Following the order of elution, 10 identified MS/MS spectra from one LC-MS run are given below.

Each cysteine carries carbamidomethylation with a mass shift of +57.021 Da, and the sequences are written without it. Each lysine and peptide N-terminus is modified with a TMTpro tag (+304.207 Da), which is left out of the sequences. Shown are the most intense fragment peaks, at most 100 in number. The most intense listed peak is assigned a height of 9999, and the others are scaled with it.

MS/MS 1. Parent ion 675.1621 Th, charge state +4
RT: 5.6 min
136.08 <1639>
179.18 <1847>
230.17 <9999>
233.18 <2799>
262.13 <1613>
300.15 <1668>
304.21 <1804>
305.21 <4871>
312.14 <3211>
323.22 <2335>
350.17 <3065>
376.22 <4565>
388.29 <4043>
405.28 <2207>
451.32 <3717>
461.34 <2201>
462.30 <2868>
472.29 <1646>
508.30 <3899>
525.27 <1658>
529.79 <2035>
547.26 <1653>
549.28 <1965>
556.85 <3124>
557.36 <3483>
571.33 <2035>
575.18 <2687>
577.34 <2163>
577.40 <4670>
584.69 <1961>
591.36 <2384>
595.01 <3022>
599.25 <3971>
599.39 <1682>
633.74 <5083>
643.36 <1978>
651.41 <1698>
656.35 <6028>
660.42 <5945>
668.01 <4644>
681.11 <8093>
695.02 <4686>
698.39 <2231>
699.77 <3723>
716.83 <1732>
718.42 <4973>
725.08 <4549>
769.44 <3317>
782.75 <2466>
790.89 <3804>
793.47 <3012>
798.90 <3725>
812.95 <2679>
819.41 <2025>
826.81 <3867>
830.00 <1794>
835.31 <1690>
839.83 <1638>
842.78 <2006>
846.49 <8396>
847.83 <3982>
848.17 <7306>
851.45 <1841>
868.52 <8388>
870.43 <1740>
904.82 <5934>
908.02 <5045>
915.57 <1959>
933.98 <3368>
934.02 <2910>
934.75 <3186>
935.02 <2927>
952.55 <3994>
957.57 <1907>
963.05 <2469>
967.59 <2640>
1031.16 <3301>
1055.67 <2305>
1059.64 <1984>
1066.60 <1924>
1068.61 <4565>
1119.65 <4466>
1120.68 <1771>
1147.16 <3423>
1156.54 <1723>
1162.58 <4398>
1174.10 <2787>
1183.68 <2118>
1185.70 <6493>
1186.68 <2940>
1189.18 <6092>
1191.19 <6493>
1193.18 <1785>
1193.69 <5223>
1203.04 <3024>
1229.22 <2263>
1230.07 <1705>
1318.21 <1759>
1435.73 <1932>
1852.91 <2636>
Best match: SYTLVVAKDGGDKK
ID confidence: 90%
Marked peaks:
451.32 → y1
1055.67 → y4
556.85 → y5++
915.57 → y9++
656.35 → b3
769.44 → b4
868.52 → b5
967.59 → b6
793.47 → b9++
908.02 → b12++
136.08 → Y immonium
305.21 → whole tag

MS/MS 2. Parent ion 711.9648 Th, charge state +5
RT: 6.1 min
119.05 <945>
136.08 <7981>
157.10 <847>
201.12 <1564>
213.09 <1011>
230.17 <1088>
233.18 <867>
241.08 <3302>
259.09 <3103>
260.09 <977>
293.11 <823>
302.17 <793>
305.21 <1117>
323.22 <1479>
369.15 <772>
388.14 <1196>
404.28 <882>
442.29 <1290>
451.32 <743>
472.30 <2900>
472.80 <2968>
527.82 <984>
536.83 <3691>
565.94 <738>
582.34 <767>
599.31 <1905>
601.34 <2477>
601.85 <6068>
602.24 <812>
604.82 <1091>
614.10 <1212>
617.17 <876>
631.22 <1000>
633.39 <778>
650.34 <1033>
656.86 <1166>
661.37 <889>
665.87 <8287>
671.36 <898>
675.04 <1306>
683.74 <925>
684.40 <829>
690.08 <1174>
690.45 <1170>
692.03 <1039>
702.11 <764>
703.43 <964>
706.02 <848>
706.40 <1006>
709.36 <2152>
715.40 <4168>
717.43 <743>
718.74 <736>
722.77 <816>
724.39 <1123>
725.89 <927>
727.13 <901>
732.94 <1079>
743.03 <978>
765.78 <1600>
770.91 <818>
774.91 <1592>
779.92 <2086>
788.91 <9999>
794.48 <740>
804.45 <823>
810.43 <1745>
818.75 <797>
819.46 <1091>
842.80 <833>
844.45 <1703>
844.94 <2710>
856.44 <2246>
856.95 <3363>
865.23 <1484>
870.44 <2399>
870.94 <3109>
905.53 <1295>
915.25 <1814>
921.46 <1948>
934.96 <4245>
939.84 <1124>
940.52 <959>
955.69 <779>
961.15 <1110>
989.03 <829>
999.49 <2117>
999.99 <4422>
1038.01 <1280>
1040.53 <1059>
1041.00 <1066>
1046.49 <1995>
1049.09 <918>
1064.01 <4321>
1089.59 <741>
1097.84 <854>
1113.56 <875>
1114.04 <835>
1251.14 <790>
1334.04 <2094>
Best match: VTEGTIREEQEYEEEVEEEPRPAAK
ID confidence: 99%
Marked peaks:
451.32 → y1
690.45 → y4
472.30 → y6++
536.83 → y7++
601.34 → y8++
665.87 → y9++
715.40 → y10++
779.92 → y11++
844.45 → y12++
404.28 → b1
905.53 → b6
724.39 → b10++
788.91 → b11++
870.44 → b12++
934.96 → b13++
999.49 → b14++
1064.01 → b15++
1113.56 → b16++
527.82 → y7-H2O++
656.86 → y9-H2O++
706.40 → y10-H2O++
770.91 → y11-H2O++
1046.49 → y15-NH3++
388.14 → internal EEE
136.08 → Y immonium
305.21 → whole tag
472.80 → y6++ M+1
844.94 → y12++ M+1
870.94 → b12++ M+1
999.99 → b14++ M+1

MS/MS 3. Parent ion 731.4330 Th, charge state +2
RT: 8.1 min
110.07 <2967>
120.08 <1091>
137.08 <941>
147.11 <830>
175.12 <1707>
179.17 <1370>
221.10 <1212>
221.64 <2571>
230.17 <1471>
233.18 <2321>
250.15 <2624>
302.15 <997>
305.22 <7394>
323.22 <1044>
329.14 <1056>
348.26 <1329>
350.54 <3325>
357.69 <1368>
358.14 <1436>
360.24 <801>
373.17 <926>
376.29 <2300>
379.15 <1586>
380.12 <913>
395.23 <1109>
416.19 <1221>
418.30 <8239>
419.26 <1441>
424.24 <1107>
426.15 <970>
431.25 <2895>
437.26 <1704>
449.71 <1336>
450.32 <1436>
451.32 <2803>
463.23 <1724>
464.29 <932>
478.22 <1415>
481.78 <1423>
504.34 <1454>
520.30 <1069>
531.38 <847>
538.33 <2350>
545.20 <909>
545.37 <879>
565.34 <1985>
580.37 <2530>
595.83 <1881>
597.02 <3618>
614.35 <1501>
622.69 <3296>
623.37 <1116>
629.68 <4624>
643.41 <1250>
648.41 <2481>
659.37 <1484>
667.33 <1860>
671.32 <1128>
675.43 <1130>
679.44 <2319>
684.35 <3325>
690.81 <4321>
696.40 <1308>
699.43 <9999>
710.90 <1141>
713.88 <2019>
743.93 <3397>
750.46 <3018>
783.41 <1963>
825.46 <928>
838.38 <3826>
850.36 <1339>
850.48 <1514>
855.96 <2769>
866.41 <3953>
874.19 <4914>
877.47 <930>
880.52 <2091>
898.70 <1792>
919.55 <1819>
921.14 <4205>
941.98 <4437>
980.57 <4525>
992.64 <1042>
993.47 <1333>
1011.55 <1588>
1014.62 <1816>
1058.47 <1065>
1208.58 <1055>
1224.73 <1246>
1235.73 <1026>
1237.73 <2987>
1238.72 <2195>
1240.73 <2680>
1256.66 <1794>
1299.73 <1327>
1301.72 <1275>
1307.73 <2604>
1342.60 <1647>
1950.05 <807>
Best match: LM(ox)FAVEK
ID confidence: 90%
Marked peaks:
451.32 → y1
580.37 → y2
679.44 → y3
750.46 → y4
418.30 → b1
565.34 → b2
1011.55 → b6
880.52 → y5-NH3
648.41 → b3-CH4SO
120.08 → F immonium
305.22 → whole tag

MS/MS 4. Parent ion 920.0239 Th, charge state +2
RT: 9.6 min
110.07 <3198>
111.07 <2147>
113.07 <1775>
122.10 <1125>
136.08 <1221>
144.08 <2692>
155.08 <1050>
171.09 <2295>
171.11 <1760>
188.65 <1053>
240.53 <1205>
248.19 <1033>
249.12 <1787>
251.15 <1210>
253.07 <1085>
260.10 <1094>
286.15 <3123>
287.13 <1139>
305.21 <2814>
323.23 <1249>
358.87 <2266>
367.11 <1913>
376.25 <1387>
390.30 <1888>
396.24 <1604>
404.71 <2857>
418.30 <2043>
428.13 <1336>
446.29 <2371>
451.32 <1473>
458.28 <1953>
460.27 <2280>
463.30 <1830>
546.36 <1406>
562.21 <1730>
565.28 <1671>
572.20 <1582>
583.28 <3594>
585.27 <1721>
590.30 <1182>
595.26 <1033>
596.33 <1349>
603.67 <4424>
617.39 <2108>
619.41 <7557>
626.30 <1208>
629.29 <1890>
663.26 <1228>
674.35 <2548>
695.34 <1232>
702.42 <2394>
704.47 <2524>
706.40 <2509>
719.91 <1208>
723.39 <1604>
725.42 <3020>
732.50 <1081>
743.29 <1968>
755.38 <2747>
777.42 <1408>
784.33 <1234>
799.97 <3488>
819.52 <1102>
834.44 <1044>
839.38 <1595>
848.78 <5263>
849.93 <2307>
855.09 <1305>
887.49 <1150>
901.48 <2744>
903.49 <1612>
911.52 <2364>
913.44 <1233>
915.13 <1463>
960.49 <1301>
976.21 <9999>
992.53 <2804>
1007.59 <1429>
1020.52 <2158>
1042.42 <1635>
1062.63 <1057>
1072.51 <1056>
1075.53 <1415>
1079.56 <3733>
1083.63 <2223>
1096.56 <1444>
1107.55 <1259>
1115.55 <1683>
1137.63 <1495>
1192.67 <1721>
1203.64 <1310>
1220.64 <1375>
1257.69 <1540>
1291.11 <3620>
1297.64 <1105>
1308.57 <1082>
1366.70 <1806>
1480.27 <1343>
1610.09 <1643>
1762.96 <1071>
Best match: LQACGWSLPAK
ID confidence: 90%
Marked peaks:
451.32 → y1
619.41 → y3
732.50 → y4
819.52 → y5
1062.63 → y7
418.30 → b1
546.36 → b2
617.39 → b3
777.42 → b4
834.44 → b5
1020.52 → b6
1107.55 → b7
1220.64 → b8
390.30 → a1
992.53 → a6
1079.56 → a7
911.52 → p-NH3++
305.21 → whole tag

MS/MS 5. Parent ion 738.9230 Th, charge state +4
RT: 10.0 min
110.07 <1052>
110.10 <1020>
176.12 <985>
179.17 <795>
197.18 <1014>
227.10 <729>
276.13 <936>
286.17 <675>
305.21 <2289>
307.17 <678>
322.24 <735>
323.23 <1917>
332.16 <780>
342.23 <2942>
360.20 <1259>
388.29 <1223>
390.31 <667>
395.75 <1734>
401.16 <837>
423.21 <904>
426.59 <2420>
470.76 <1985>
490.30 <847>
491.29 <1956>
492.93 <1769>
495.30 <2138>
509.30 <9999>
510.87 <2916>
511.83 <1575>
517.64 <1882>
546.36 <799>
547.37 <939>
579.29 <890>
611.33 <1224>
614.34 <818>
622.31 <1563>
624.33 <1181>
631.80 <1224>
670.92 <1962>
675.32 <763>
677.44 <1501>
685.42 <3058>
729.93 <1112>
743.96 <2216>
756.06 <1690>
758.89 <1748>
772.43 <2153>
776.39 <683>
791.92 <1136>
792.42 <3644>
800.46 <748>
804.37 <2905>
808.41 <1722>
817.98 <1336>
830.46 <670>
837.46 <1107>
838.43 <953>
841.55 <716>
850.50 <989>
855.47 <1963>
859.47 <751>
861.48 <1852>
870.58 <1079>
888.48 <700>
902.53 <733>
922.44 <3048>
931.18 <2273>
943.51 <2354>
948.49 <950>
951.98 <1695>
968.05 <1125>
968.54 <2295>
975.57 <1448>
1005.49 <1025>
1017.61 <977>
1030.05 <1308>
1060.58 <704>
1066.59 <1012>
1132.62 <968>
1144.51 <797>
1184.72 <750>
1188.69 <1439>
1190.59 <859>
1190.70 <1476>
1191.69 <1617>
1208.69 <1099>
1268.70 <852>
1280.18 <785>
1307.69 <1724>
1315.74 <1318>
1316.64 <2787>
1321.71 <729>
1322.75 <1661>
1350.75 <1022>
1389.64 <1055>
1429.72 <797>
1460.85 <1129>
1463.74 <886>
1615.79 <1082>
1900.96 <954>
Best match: FGDLISKPPAWDPEKPSR
ID confidence: 90%
Marked peaks:
1132.62 → y7
792.42 → y11++
509.30 → b2
624.33 → b3
850.50 → b5
685.42 → b7++
817.98 → b10++
968.54 → b12++
902.53 → y5-H2O
491.29 → b2-H2O
305.21 → whole tag

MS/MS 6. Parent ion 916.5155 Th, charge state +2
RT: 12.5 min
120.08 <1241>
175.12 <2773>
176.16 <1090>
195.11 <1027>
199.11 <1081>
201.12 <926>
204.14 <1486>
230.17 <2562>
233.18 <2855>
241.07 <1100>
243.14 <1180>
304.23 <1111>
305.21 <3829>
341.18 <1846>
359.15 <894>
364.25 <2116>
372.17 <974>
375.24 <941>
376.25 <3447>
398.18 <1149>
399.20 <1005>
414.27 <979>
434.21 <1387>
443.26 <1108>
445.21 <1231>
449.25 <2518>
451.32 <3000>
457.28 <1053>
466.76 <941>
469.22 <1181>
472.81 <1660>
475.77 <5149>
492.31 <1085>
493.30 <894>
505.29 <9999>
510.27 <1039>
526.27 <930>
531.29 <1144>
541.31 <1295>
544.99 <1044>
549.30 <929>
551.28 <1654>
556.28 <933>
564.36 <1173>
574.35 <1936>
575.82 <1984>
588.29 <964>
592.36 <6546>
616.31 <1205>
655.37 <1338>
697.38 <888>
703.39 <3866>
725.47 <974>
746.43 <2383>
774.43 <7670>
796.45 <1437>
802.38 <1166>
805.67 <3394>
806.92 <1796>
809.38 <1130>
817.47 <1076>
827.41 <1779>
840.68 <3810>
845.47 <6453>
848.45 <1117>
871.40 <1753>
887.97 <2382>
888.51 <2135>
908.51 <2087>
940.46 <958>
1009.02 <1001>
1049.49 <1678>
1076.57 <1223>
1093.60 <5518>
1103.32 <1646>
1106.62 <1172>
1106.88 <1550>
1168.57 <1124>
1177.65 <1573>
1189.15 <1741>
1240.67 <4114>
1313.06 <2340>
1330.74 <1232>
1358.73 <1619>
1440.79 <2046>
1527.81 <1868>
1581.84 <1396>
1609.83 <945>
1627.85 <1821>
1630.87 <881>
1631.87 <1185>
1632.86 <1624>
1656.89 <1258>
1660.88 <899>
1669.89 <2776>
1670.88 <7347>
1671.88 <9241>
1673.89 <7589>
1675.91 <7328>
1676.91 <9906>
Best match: STVFGTALNYVSLR
ID confidence: 99%
Marked peaks:
175.12 → y1
375.24 → y3
1093.60 → y10
1240.67 → y11
1440.79 → y13
493.30 → b2
592.36 → b3
796.45 → b5
1358.73 → b10
457.28 → y4-NH3
510.27 → y9-NH3++
1076.57 → y10-NH3
574.35 → b3-H2O
1177.65 → b9-H2O
1527.81 → b12-NH3
364.25 → a1
564.36 → a3
120.08 → F immonium
305.21 → whole tag

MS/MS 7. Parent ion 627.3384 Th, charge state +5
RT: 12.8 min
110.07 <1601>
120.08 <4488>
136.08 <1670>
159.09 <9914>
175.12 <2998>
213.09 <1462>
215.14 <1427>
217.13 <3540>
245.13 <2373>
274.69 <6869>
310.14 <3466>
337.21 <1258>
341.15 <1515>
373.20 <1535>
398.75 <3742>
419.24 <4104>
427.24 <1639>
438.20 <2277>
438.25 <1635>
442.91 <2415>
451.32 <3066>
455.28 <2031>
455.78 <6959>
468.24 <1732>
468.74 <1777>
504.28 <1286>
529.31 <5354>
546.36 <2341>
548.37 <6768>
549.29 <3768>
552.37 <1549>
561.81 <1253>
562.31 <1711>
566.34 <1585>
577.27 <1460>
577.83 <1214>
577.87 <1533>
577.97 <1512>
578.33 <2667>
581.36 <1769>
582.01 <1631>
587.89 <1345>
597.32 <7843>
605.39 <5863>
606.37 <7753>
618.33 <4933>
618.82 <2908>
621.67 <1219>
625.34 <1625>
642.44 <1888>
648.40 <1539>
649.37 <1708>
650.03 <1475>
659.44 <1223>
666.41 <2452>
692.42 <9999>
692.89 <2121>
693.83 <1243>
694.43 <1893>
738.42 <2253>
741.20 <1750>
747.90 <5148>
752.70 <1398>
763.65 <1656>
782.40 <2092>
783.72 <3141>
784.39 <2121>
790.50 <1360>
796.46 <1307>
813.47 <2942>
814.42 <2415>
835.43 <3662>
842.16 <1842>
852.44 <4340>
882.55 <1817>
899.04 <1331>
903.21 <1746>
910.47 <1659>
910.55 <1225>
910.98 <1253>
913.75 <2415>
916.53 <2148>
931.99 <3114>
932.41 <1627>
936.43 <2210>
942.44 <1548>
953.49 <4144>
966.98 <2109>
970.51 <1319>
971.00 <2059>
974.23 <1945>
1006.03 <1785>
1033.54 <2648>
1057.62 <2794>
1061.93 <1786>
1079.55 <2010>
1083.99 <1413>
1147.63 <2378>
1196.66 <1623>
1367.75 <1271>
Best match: QLLHNFPPDQLTSSGAPFWSGPK
ID confidence: 99%
Marked peaks:
451.32 → y1
548.37 → y2
274.69 → y2++
605.39 → y3
692.42 → y4
561.81 → y7++
546.36 → b2
659.44 → b3
398.75 → b4++
910.55 → b5
455.78 → b5++
1057.62 → b6
529.31 → b6++
577.83 → b7++
747.90 → b10++
970.51 → b15++
1006.03 → b16++
504.28 → y6-H2O++
882.55 → a5
310.14 → internal PPD
341.15 → internal PDQ
438.20 → internal PPDQ
110.07 → H immonium
120.08 → F immonium
159.09 → W immonium
562.31 → y7++ M+1
971.00 → b15++ M+1
Probably co-isolated: STLMDTLFNTK/3 at m/z 627.02, with b3 606.37, y3 666.41, y4 813.47, b5 852.44, b6 953.49

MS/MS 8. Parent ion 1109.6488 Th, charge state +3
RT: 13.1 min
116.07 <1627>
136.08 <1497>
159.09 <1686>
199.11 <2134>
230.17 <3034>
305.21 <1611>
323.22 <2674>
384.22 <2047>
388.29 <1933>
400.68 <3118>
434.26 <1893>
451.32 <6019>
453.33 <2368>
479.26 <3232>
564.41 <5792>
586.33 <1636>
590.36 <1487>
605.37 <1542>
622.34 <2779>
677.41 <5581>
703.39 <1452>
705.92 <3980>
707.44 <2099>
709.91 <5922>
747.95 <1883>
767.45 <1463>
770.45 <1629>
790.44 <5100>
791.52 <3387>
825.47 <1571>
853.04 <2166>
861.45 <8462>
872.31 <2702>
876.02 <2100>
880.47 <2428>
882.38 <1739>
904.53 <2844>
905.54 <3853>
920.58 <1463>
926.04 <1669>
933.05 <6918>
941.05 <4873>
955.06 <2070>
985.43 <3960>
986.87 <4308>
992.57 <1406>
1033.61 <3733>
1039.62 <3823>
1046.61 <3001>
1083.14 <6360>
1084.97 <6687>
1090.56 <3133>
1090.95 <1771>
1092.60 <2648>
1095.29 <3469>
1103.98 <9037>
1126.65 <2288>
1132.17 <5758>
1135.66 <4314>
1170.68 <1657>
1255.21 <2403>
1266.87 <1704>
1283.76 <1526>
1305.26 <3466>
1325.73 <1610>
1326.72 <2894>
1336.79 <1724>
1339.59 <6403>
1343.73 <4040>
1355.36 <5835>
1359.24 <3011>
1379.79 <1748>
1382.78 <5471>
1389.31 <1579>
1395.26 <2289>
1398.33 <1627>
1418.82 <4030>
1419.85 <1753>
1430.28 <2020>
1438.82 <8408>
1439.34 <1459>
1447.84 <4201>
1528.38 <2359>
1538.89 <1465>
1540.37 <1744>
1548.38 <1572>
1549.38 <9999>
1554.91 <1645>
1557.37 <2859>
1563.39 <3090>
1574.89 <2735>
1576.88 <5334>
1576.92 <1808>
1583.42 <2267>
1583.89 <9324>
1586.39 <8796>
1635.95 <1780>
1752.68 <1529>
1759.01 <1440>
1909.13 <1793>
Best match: EVANAVVRPLGQVLGTPSVAGSENLLK
ID confidence: 99%
Marked peaks:
451.32 → y1
564.41 → y2
791.52 → y4
920.58 → y5
1135.66 → y8
1418.82 → y11
709.91 → y11++
1576.88 → y13
1170.68 → y20++
1305.26 → y23++
434.26 → b1
677.41 → b10++
705.92 → b11++
1538.89 → b12
876.02 → b14++
904.53 → b15++
1909.13 → b16
955.06 → b16++
1132.17 → b20++
1325.73 → b24++
1438.82 → b26++
1046.61 → y7-H2O
1389.31 → y25-NH3++
1126.65 → b8-NH3
1336.79 → b10-NH3
1430.28 → b26-NH3++
1103.98 → p-NH3+++
384.22 → internal NAVV
305.21 → whole tag

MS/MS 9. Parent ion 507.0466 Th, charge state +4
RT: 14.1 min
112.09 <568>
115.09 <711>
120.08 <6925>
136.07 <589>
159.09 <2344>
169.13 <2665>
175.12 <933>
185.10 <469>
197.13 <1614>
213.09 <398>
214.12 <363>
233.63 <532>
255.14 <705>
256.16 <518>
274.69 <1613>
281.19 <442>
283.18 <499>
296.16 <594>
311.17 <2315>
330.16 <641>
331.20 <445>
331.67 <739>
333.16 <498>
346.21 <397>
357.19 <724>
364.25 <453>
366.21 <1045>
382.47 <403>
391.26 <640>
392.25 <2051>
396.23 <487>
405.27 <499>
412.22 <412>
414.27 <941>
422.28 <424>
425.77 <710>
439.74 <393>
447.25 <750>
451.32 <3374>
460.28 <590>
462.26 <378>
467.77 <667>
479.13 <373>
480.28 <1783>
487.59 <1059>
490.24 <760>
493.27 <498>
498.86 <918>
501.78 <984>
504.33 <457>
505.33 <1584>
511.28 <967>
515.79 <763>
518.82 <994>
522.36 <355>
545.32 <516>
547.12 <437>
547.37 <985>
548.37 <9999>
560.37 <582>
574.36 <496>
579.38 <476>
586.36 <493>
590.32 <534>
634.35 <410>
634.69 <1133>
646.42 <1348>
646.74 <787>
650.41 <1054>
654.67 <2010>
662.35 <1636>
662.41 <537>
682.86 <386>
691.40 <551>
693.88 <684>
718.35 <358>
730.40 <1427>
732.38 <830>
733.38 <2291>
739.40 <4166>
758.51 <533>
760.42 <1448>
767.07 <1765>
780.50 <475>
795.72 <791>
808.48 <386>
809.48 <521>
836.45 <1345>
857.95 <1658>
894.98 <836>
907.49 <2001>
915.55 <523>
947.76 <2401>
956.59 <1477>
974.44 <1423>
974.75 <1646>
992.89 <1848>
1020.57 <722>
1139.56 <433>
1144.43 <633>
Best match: SLWTDIPVNFPK
ID confidence: 99%
Marked peaks:
451.32 → y1
548.37 → y2
274.69 → y2++
809.48 → y4
392.25 → b1
505.33 → b2
691.40 → b3
907.49 → b5
1020.57 → b6
364.25 → a1
311.17 → internal PVN
330.16 → internal TDI
120.08 → F immonium
159.09 → W immonium

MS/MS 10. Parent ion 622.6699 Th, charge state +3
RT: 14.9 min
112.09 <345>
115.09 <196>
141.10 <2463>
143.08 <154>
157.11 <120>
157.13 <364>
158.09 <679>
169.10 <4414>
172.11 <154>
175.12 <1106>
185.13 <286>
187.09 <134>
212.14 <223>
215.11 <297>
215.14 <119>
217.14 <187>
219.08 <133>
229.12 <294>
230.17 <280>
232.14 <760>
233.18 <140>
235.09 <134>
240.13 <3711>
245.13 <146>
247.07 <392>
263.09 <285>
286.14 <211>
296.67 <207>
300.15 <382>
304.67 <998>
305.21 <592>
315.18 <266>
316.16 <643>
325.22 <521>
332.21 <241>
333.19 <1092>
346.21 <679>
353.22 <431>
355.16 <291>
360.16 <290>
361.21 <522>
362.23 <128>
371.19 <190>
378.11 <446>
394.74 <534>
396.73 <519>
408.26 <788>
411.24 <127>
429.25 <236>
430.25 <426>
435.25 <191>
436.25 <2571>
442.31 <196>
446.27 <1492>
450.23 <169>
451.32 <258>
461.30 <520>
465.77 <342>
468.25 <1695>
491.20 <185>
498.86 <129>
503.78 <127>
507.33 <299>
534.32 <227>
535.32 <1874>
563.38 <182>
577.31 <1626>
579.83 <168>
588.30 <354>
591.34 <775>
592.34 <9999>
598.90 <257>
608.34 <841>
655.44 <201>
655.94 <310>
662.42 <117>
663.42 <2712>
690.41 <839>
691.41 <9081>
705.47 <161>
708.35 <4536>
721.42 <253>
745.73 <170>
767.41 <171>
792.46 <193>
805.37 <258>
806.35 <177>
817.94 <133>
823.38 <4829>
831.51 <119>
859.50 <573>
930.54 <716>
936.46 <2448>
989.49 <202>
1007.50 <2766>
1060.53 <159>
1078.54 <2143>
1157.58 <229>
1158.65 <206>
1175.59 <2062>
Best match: MVGVPAALDMMLTGR
ID confidence: 99%
Marked peaks:
175.12 → y1
232.14 → y2
333.19 → y3
446.27 → y4
577.31 → y5
708.35 → y6
823.38 → y7
936.46 → y8
1007.50 → y9
1078.54 → y10
1175.59 → y11
588.30 → y11++
436.25 → b1
535.32 → b2
592.34 → b3
691.41 → b4
859.50 → b6
930.54 → b7
1158.65 → b9
157.11 → y1-H2O
158.09 → y1-NH3
215.11 → y2-NH3
315.18 → y3-H2O
316.16 → y3-NH3
429.25 → y4-NH3
805.37 → y7-H2O
806.35 → y7-NH3
989.49 → y9-H2O
1060.53 → y10-H2O
1157.58 → y11-H2O
408.26 → a1
507.33 → a2
663.42 → a4
831.51 → a6
115.09 → internal AA-CO
141.10 → internal PA-CO
143.08 → internal AA
157.13 → internal AL-CO
169.10 → internal PA
185.13 → internal AL
215.14 → internal LT
217.14 → internal ML-CO
219.08 → internal DM-CO
229.12 → internal LD
235.09 → internal MM-CO
240.13 → internal PAA
245.13 → internal ML
247.07 → internal DM
263.09 → internal MM
300.15 → internal ALD
353.22 → internal VGVP
360.16 → internal LDM
371.19 → internal AALD
378.11 → internal DMM
468.25 → internal PAALD
491.20 → internal LDMM
112.09 → R-NH3 immonium
305.21 → whole tag

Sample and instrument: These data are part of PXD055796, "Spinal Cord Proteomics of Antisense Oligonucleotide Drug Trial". The origin of the sample is Homo sapiens. The sample: run type: fraction series; material: spinal cord tissue; extract: high-pH reversed-phase peptide fraction; fraction: 28. Proteolysis: trypsin. Instrument used: Orbitrap Astral. Fragmentation used: HCD.